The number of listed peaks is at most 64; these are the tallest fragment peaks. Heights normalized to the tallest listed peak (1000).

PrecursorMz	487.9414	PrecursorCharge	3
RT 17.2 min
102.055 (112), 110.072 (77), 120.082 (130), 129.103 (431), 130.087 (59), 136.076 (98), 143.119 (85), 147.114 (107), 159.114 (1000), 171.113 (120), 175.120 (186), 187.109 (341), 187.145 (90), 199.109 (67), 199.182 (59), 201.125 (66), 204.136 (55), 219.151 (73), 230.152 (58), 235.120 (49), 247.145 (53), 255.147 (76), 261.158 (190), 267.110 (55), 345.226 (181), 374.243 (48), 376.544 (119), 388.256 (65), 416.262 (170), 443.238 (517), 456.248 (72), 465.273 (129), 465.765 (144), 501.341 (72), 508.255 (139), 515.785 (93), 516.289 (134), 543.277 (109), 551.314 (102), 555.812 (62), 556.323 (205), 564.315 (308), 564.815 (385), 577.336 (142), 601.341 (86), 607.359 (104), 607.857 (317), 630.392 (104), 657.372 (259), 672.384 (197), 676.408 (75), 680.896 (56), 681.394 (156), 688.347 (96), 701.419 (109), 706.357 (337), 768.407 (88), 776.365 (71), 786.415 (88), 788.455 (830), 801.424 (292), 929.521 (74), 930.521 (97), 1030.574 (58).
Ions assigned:
| m/z | ion |
|---|---|
| 175.120 | y1 |
| 443.238 | y4 |
| 556.323 | y5 |
| 657.372 | y6 |
| 786.415 | y7 |
| 230.152 | b2 |
| 577.336 | b5 |
| 676.408 | b6 |
| 255.147 | y2-NH3 |
| 768.407 | y7-H2O |
| 102.055 | imm E |
| 136.076 | imm Y |
Peptide: TKALYVETIGNPR
Confidence: very strong
Monoisotopic mass: 1460.7987 Da | Precursor mass error: +2.5 ppm | Share of listed intensity explained: 18% | Cleavages seen: 7 of 12 | Protein: O-succinylhomoserine sulfhydrylase (DEACI_1036, A0A8S0VW37) | Protein positions: 150-162 | Protein's organism: Acididesulfobacillus acetoxydans | Measured neutral mass: 1460.802 Da | Stretches of unproven order: T1-K2, A3-Y5, G10-P12
Likely co-fragmented peptide: TPHEALGIPTKEANAAGLR, 4+, precursor 487.27. Ions: b2 199.109, y3 345.226, y4 416.262, y6 601.341, y7 672.384, b7 706.357, y8 801.424, y9 929.521, y10 1030.574

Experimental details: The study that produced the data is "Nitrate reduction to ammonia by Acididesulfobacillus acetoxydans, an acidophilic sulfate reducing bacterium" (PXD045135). Taxonomy: Acididesulfobacillus acetoxydans. Experimental condition: strain: DSM 29876; material: cells; medium: anoxic basal medium with glycerol and yeast extract; time: mid-exponential phase; treatment: nitrate as electron acceptor (20 mM nitrate). The digestion used trypsin. The instrument in this experiment was Orbitrap Exploris 480; ions were fragmented by HCD.